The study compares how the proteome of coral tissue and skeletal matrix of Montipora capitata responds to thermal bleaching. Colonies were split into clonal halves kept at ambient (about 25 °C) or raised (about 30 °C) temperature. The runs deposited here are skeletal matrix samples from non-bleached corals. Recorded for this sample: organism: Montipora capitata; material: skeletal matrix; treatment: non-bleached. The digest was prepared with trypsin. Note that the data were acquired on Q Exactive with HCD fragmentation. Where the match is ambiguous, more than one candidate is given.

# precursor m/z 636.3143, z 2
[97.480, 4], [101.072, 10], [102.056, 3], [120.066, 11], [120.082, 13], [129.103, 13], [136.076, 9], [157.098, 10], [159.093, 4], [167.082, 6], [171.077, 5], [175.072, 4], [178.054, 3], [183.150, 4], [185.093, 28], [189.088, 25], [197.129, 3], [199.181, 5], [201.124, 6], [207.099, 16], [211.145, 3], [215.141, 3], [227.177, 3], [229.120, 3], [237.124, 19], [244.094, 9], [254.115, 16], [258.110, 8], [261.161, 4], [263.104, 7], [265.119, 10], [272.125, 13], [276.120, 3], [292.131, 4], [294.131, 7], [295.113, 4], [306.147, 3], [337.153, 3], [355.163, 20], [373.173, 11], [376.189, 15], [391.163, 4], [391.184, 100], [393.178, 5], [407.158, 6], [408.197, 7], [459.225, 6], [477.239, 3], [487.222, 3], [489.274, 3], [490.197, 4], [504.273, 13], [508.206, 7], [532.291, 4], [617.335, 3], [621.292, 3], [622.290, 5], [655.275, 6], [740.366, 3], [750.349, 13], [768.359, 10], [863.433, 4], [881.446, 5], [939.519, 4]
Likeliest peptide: TYQDFLIPSST
Conf.: 99%
PTMs: none; Formula: C58H86N12O20; Backbone bonds with an ion: 9 of 10; Peptide ends: one end was not made by the enzyme; Stretches of unproven order: T1-Y2
Explained peaks:
[97.480, 4] ?, [101.072, 10] imm Q, [102.056, 3] y1-H2O, [120.066, 11] y1, [120.082, 13] imm F, [129.103, 13] ?, [136.076, 9] imm Y, [157.098, 10] int. PS-CO, [159.093, 4] ?, [167.082, 6] int. PS-H2O, [171.077, 5] ?, [175.072, 4] int. SS, [178.054, 3] ?, [183.150, 4] int. IP-CO, [185.093, 28] int. PS, [189.088, 25] y2-H2O, [197.129, 3] ?, [199.181, 5] int. LI-CO, [201.124, 6] ?, [207.099, 16] y2, [211.145, 3] int. IP, [215.141, 3] ?, [227.177, 3] int. LI, [229.120, 3] ?, [237.124, 19] a2, [244.094, 9] int. QD, [254.115, 16] int. PSS-H2O, [258.110, 8] ?, [261.161, 4] int. FL, [263.104, 7] int. DF, [265.119, 10] b2, [272.125, 13] int. PSS, [276.120, 3] y3-H2O, [292.131, 4] int. YQ, [294.131, 7] y3, [295.113, 4] ?, [306.147, 3] ?, [337.153, 3] ?, [355.163, 20] ?, [373.173, 11] y4-H2O, [376.189, 15] int. DFL, [391.163, 4] int. QDF, [391.184, 100] y4, [393.178, 5] b3, [407.158, 6] int. YQD, [408.197, 7] ?, [459.225, 6] ?, [477.239, 3] ?, [487.222, 3] ?, [489.274, 3] int. DFLI, [490.197, 4] b4-H2O, [504.273, 13] y5, [508.206, 7] b4, [532.291, 4] ?, [617.335, 3] ?, [621.292, 3] ?, [622.290, 5] ?, [655.275, 6] b5, [740.366, 3] a6, [750.349, 13] b6-H2O, [768.359, 10] b6, [863.433, 4] b7-H2O, [881.446, 5] b7, [939.519, 4] ?